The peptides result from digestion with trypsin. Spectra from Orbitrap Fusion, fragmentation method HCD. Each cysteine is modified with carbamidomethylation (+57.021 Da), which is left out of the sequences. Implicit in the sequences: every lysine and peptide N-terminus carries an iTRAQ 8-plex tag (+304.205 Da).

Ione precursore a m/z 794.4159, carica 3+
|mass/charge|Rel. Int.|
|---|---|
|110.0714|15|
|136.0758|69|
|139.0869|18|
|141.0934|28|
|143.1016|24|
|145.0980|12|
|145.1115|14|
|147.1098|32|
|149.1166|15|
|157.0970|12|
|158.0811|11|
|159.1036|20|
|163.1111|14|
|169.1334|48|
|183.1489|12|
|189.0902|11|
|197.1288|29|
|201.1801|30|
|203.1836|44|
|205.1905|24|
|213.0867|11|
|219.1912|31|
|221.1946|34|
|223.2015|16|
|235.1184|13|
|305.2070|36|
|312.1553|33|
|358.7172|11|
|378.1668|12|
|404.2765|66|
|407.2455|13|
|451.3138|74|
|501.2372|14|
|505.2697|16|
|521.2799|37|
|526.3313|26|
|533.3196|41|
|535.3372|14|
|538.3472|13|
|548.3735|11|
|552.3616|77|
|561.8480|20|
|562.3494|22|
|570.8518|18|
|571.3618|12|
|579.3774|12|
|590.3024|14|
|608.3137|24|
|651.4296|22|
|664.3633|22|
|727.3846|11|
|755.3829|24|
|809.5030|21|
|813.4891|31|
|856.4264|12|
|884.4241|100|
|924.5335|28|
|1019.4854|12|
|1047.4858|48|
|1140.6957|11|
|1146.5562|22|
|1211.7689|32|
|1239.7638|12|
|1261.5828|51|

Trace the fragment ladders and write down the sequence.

Precursor: m/z 794.4159; charge: 3+; neutral mass: 2380.226 Da.

y ions: C-terminus first, starting mass water plus a proton (19.018):
y1 451.3138: +432.2960 = K(+304.21)
y2 552.3616: +101.0478 = T
y3 651.4296: +99.0680 = V
y5 809.5030: +158.0734 = a gap that may be A + S, or G + T (this step gives no order)
y6 924.5335: +115.0305 = D
From the last y ion up to MH+: 1456.70 = an unread stretch

b fragments, read from the N-terminus, starting with one proton (1.007):
b2 521.2799: +520.2726 = a gap that may be D + T, or E + S, after taking off the terminal +304.21 (this step gives no order)
b3 608.3137: +87.0338 = S
b4 755.3829: +147.0692 = F
b5 884.4241: +129.0412 = E
b6 1047.4858: +163.0617 = Y
b7 1146.5562: +99.0704 = V
b8 1261.5828: +115.0266 = D

Joining the ladders at b 1261.5828 and y 924.5335: 196.12 = a gap that may be P + V (this step gives no order)

What the steps support is [gap 520.2726]SFEYVD[gap 196.12]D[gap 158.0734]VTK; they leave the rest open.

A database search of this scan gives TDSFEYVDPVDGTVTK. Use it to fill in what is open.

520.2726 Da is (+304.21)-TD, whose residues add up to 520.280.
196.12 Da is PV, whose residues add up to 196.121.
158.0734 Da is GT, whose residues add up to 158.069.
The whole peptide comes to 2380.226 Da, against 2380.226 measured.

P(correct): 99%
Peak identities: b5 at 884.4241 | y2 at 552.3616 | y1 at 451.3138 | Imm-Y at 136.0758 | b8 at 1261.5828 | b6 at 1047.4858 | b2 at 521.2799 | VDP internal at 312.1553 | y6 at 924.5335 | b3 at 608.3137 | b4 at 755.3829 | b7 at 1146.5562 | y3 at 651.4296 | y5 at 809.5030 | y2-NH3 at 535.3372 | b3-H2O at 590.3024 | a5 at 856.4264 | a6 at 1019.4854 | a4 at 727.3846